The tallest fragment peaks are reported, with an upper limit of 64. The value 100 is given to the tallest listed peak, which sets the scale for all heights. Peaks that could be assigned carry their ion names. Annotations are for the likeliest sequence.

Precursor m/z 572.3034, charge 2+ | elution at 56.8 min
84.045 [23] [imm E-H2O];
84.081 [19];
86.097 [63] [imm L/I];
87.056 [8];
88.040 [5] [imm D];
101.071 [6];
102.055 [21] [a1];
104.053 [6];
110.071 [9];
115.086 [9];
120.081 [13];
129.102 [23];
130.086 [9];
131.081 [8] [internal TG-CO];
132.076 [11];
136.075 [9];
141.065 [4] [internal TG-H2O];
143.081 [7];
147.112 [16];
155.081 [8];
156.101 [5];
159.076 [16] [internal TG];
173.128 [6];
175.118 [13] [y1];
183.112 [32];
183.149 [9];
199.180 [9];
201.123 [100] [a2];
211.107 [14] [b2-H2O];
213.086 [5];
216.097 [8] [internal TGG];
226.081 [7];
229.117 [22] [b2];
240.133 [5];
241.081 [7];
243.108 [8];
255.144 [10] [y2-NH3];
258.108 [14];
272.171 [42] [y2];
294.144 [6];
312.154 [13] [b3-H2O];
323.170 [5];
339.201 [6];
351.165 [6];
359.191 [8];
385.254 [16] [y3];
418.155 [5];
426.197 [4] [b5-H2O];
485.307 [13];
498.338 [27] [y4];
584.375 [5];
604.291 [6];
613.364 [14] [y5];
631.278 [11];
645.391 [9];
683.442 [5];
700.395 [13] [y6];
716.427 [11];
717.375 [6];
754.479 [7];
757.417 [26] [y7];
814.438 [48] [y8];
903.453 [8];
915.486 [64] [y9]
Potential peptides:
#1 EVTGGSDLLPR (99%)
Monoisotopic mass: 1142.5932 Da
Precursor error: -0.8 ppm
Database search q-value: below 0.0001
Neutral mass: 1142.592 Da
Residues whose order the peaks leave open: E1-V2

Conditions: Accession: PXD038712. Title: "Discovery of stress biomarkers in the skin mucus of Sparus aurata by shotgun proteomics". The origin of the sample is Sparus aurata. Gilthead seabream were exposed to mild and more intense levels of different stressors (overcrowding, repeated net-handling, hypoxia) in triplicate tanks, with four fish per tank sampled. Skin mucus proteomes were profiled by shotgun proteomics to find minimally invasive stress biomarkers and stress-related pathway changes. Sample details: material: skin mucus; treatment: hypoxia. Protease used: trypsin. The mass spectrometer was Q Exactive.